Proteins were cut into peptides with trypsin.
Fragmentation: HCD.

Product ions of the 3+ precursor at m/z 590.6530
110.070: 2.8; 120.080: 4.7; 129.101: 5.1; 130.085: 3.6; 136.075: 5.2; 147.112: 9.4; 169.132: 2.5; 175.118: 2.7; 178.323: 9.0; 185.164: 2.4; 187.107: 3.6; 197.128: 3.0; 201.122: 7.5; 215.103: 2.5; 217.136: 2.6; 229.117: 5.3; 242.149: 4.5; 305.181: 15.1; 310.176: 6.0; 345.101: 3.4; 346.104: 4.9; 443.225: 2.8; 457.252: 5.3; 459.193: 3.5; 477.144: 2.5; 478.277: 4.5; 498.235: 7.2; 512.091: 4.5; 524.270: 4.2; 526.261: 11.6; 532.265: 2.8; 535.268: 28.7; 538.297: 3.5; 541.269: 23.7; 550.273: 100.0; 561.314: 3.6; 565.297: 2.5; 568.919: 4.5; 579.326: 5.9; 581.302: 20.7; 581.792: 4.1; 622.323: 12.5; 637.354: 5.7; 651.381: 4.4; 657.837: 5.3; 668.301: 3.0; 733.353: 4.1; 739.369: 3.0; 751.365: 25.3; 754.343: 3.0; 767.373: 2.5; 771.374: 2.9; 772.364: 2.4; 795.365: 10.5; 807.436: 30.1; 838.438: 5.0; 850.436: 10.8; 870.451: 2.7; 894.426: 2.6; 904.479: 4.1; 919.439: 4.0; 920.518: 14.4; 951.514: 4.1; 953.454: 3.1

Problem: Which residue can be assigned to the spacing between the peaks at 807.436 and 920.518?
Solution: gap=113.082; residue=leucine or isoleucine (L/I); residue mass=113.084

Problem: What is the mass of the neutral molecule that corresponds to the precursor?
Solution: It comes to 1768.937 Da, via (m/z − 1.00728) × 3.

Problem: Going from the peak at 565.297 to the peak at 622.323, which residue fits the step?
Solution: Taking the difference yields 57.026, in agreement with glycine (G), residue mass 57.021.

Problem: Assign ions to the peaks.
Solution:
110.070: immonium H
129.101: y1-H2O
130.085: y1-NH3
147.112: y1
478.277: b5
561.314: b6-H2O
565.297: y5
579.326: b6
622.323: y6
733.353: y7-H2O
751.365: y7
807.436: b8
850.436: y8
920.518: b9

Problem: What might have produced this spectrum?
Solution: HGIVATLDLVEGSMTVK
Match confidence: very high

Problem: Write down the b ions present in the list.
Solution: b5, b6, b8 and b9.

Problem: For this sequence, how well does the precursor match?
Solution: Calculated m/z: 590.6537; error: -1.2 ppm.

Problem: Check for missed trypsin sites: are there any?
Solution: None present.

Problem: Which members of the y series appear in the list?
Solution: y1, y5, y6, y7 and y8.